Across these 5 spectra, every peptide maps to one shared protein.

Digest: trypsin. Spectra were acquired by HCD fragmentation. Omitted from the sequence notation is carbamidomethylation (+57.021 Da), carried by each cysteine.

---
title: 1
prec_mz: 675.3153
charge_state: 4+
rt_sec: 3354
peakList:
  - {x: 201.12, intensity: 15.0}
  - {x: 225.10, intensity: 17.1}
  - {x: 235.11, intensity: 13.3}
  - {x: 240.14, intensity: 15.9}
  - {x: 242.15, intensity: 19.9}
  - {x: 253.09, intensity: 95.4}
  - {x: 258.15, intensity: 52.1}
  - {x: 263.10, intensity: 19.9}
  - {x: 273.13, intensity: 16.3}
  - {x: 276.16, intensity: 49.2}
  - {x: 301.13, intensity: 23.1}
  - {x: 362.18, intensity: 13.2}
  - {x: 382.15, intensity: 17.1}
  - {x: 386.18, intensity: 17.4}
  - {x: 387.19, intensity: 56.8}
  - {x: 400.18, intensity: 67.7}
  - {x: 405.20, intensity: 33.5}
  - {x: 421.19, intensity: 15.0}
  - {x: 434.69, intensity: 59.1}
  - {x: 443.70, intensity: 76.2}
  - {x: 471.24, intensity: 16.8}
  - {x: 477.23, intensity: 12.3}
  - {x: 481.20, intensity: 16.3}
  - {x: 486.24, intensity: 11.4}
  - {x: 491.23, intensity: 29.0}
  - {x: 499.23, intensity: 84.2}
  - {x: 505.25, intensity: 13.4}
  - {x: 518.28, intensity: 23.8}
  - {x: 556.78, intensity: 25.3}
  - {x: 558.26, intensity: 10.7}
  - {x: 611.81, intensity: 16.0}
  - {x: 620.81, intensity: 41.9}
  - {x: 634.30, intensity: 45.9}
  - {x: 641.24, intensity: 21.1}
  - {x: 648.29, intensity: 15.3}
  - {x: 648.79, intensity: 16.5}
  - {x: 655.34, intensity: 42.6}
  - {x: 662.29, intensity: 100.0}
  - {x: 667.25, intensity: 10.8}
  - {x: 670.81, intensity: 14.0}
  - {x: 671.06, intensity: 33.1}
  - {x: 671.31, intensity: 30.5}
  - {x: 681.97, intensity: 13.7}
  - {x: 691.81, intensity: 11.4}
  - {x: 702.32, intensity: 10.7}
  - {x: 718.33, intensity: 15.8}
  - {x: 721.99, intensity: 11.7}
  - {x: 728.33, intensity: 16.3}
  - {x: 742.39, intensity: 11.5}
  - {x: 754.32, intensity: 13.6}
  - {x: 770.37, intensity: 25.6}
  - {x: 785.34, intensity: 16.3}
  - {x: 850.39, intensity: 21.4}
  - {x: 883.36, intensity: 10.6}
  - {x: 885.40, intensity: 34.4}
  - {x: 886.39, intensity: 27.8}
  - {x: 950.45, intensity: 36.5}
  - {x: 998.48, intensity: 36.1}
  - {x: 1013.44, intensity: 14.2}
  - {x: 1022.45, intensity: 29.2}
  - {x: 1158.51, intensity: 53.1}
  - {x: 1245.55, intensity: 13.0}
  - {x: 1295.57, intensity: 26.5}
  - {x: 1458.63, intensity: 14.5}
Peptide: HDFVYHSIIQYHCIDDHIEEK
Match confidence: near certain, 99%
Fragment matches: y2 (276.16); y3 (405.20); y4 (518.28); y5 (655.34); y6 (770.37); y7 (885.40); y8 (998.48); y9 (1158.51); y10 (1295.57); y10^2 (648.29); y11 (1458.63); y13^2 (850.39); y15^2 (950.45); b2 (253.09); b4 (499.23); b5 (662.29); b6^2 (400.18); b7 (886.39); b7^2 (443.70); b9^2 (556.78); b10^2 (620.81); b16^2 (1022.45); b16^3 (681.97); y2-H2O (258.15); y3-H2O (387.19); y12-NH3^2 (785.34); b3-H2O (382.15); b7-H2O^2 (434.69); b8-H2O^2 (491.23); b10-H2O^2 (611.81); a2 (225.10); a4 (471.24); a5 (634.30); parent-H2O^4 (670.81); parent-NH3^4 (671.06); SI internal (201.12); DF-CO internal (235.11); IQ internal (242.15); DF internal (263.10); YH-CO internal (273.13); YH internal (301.13); IDDH internal (481.20); y10^2 isotope (648.79); parent-NH3^4 isotope (671.31)

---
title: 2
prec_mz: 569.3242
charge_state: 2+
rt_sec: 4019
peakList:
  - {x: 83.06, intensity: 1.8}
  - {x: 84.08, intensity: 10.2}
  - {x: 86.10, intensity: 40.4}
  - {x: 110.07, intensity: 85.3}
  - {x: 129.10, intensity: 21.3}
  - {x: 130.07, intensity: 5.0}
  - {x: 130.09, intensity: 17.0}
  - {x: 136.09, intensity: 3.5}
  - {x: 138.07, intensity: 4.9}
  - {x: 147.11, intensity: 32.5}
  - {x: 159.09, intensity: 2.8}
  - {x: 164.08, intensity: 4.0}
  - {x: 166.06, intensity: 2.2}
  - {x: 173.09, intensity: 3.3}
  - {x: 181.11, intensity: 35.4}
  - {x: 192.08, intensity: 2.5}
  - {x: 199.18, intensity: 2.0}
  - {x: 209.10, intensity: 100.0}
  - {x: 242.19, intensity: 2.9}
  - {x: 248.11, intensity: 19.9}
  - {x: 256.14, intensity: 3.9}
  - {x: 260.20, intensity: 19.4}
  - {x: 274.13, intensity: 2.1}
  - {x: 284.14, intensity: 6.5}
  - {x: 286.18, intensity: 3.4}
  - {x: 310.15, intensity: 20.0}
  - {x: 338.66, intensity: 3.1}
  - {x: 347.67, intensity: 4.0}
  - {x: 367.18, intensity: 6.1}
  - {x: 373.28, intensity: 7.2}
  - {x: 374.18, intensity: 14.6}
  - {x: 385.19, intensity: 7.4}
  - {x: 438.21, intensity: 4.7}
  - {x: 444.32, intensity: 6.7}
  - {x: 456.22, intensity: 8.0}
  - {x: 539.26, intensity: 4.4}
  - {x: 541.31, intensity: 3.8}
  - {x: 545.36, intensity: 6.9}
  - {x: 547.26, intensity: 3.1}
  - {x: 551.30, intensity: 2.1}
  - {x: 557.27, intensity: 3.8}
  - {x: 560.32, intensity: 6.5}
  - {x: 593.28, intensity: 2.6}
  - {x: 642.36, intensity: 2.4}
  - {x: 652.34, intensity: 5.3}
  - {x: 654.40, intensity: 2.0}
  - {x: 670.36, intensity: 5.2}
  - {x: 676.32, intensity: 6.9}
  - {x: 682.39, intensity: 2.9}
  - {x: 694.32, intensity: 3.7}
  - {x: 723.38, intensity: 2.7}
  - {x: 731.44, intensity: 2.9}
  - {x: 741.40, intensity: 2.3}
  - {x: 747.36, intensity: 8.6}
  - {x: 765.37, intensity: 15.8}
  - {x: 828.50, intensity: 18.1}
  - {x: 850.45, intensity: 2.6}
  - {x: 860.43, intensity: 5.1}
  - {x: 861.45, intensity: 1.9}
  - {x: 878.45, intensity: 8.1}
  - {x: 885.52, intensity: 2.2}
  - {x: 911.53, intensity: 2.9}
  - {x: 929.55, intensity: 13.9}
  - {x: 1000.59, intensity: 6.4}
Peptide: HATPWTALLK
Match confidence: near certain, 99%
Fragment matches: y1 (147.11); y2 (260.20); y3 (373.28); y4 (444.32); y5 (545.36); y6 (731.44); y7 (828.50); y8 (929.55); y9 (1000.59); b2 (209.10); b3 (310.15); b5 (593.28); b6^2 (347.67); b7 (765.37); b8 (878.45); y1-H2O (129.10); y1-NH3 (130.09); y2-H2O (242.19); y8-H2O (911.53); b6-H2O (676.32); b6-H2O^2 (338.66); b7-H2O (747.36); b7-H2O^2 (374.18); b8-H2O (860.43); a2 (181.11); a8 (850.45); parent-H2O^2 (560.32); AT internal (173.09); PW-CO internal (256.14); PW internal (284.14); TAL internal (286.18); TPW-H2O internal (367.18); TPW internal (385.19); ATPW internal (456.22); PWTALL internal (682.39); immonium K-NH3 (84.08); immonium L/I (86.10); immonium H (110.07); immonium W (159.09)

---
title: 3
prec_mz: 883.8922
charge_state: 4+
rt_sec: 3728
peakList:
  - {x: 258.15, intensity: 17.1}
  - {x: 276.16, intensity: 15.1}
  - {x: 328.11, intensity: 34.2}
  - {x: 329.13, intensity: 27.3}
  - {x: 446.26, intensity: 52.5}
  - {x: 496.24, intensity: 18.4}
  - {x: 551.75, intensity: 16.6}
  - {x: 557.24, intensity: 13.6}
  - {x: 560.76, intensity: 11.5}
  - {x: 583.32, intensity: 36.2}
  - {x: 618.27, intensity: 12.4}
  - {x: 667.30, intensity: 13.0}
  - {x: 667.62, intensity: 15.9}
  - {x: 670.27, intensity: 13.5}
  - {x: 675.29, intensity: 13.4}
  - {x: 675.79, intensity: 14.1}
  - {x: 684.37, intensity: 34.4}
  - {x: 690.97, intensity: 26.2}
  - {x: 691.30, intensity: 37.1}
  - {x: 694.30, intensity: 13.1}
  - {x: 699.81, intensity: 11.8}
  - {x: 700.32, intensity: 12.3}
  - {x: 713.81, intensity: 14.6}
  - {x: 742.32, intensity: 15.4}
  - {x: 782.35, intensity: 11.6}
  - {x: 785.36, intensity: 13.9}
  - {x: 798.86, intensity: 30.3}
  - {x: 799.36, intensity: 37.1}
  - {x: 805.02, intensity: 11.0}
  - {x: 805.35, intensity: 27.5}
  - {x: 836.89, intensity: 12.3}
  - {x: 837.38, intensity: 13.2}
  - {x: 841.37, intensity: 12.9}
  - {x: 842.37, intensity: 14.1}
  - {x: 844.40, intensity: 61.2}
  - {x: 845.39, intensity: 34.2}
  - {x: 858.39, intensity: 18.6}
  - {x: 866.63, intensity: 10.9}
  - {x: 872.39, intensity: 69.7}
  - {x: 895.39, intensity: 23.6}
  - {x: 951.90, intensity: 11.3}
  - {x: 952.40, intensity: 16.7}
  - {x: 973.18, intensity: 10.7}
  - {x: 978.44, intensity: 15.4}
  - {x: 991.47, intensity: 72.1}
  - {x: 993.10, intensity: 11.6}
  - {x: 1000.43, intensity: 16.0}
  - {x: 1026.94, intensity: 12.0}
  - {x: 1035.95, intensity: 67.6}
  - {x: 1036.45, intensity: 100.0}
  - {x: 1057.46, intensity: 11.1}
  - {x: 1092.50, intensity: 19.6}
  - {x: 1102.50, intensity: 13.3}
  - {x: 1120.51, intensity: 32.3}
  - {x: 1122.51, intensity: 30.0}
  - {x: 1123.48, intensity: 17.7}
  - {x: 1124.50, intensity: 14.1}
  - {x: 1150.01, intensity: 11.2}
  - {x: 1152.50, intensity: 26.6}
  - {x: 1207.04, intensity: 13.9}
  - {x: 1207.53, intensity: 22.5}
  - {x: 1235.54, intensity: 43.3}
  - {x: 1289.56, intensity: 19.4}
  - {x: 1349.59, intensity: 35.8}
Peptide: APCVEHFSSHHHGLFPDDLNDEFCTHGLEK
Match confidence: near certain, 99%
Fragment matches: y2 (276.16); y4 (446.26); y5 (583.32); y6 (684.37); y7 (844.40); y8 (991.47); y8^2 (496.24); y9 (1120.51); y9^2 (560.76); y10 (1235.54); y10^2 (618.27); y11 (1349.59); y11^2 (675.29); y15^2 (895.39); y19^2 (1122.51); b3 (329.13); b5 (557.24); b6 (694.30); b7 (841.37); b10 (1152.50); b11 (1289.56); b12^2 (713.81); b13^2 (742.32); b14^2 (798.86); b15^2 (872.39); b17^2 (978.44); b18^2 (1035.95); b18^3 (690.97); b19^2 (1092.50); b21^2 (1207.04); b21^3 (805.02); y2-H2O (258.15); y9-H2O (1102.50); y9-H2O^2 (551.75); b18-H2O^2 (1026.94); a10 (1124.50); PDD internal (328.11); PDDLND internal (670.27); y11^2 isotope (675.79); b18^3 isotope (691.30); b21^3 isotope (805.35); b18^2 isotope (1036.45); b21^2 isotope (1207.53)

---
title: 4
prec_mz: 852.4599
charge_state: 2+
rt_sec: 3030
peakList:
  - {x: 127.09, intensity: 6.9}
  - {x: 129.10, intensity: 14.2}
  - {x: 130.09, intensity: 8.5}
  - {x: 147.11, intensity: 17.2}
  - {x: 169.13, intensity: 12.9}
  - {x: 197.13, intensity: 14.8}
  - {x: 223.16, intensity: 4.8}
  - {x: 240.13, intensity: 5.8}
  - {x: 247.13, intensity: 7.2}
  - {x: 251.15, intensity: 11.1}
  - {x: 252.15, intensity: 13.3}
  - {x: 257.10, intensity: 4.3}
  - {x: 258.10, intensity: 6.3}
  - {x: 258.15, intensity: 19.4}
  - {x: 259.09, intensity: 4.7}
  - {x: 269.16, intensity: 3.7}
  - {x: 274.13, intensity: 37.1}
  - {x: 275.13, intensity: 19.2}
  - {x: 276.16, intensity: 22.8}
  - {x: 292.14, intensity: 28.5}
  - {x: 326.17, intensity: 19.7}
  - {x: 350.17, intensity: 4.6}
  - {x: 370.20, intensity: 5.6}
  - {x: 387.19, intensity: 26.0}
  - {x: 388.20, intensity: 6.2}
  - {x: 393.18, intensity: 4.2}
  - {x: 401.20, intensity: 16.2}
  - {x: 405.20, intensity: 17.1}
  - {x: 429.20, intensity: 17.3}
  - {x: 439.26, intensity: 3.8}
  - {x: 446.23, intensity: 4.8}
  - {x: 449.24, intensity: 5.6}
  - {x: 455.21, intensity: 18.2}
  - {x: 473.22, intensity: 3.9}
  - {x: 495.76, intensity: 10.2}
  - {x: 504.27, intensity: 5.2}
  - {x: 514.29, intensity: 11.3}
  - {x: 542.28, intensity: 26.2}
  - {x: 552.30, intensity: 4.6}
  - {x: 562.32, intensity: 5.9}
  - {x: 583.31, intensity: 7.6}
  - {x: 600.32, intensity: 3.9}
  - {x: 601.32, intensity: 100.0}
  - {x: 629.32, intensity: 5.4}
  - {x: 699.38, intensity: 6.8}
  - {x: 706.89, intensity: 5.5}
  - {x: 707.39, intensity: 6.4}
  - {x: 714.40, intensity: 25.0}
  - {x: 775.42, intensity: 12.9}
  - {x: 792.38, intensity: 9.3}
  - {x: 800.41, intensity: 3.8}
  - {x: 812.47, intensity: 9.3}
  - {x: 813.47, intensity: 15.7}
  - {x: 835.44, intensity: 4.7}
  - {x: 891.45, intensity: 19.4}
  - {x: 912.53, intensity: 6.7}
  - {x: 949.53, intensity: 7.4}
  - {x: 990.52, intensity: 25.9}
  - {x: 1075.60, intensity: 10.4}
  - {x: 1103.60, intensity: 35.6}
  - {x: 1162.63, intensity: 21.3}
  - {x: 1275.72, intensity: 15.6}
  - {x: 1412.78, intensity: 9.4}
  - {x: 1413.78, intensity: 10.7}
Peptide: GPHHLSYVVLPVEEK
Match confidence: near certain, 99%
Fragment matches: y1 (147.11); y2 (276.16); y3 (405.20); y4 (504.27); y5 (601.32); y6 (714.40); y7 (813.47); y8 (912.53); y9 (1075.60); y10 (1162.63); y11 (1275.72); y12 (1412.78); y12^2 (706.89); y13^2 (775.42); b3 (292.14); b4 (429.20); b5 (542.28); b6 (629.32); b7 (792.38); b8 (891.45); b8^2 (446.23); b9 (990.52); b9^2 (495.76); b10 (1103.60); b10^2 (552.30); y1-H2O (129.10); y1-NH3 (130.09); y2-H2O (258.15); y3-H2O (387.19); y5-H2O (583.31); b3-H2O (274.13); a2 (127.09); a4 (401.20); a5 (514.29); PV-CO internal (169.13); PV internal (197.13); HL-CO internal (223.16); HH-CO internal (247.13); HL internal (251.15); EE internal (259.09); HH internal (275.13); PVE internal (326.17); SYV internal (350.17); LPVE internal (439.26); SYVV internal (449.24); PVEE internal (455.21); y12^2 isotope (707.39); y12 isotope (1413.78)

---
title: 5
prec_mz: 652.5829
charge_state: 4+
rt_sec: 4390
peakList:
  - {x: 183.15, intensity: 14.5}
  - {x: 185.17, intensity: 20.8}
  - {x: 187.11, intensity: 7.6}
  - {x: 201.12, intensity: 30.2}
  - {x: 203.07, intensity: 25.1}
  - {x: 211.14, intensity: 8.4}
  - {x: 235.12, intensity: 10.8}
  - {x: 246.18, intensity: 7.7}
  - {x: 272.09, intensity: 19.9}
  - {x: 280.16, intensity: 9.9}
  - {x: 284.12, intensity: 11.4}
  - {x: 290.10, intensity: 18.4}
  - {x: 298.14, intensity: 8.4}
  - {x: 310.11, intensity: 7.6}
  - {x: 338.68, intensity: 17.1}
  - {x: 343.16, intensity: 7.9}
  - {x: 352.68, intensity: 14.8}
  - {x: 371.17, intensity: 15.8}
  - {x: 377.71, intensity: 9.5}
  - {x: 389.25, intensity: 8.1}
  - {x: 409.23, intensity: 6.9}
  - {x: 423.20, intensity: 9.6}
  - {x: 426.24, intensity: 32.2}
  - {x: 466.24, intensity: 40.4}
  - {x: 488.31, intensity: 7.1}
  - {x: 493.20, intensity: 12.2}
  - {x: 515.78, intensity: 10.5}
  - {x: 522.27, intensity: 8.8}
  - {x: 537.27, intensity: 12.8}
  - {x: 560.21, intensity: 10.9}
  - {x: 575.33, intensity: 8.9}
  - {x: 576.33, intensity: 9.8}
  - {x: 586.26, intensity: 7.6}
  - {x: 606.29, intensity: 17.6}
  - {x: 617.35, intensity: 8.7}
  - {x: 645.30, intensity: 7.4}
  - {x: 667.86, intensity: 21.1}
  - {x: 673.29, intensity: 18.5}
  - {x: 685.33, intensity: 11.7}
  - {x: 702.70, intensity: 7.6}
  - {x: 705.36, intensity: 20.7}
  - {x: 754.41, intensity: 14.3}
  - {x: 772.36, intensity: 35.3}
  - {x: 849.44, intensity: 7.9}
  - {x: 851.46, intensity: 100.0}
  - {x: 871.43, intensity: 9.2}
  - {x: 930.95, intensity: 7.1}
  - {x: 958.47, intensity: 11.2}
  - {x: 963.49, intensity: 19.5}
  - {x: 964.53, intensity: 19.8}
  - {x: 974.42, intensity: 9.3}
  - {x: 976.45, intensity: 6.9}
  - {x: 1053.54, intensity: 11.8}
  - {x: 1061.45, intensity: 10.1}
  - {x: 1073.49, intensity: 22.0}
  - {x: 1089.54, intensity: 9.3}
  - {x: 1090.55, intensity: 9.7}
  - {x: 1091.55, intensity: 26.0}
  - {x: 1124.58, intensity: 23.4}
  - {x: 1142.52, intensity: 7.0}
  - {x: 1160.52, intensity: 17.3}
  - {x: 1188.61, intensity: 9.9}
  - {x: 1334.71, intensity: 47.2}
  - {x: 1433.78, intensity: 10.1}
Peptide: LSDSVSYGDHIVPICLPHEELVK
Match confidence: near certain, 99%
Fragment matches: y2 (246.18); y4 (488.31); y5 (617.35); y6 (754.41); y6^2 (377.71); y7 (851.46); y7^2 (426.24); y8 (964.53); y9 (1124.58); y11 (1334.71); y11^2 (667.86); y12 (1433.78); y18^2 (1053.54); y18^3 (702.70); b2 (201.12); b10 (1061.45); b3-H2O (298.14); SDS-H2O internal (272.09); SDS internal (290.10); GDH internal (310.11); GDHI internal (423.20); PHEE internal (493.20); PHEEL internal (606.29); PHEELV internal (705.36)

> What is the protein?
Haptoglobin (J7FHC4, Leucoraja erinaceus).

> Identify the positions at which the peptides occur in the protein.
HDFVYHSIIQYHCIDDHIEEK (111-131), HATPWTALLK (185-194), LSDSVSYGDHIVPICLPHEELVK (276-298), GPHHLSYVVLPVEEK (315-329), APCVEHFSSHHHGLFPDDLNDEFCTHGLEK (330-359).

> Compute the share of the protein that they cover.
99 out of 417 residues (24%).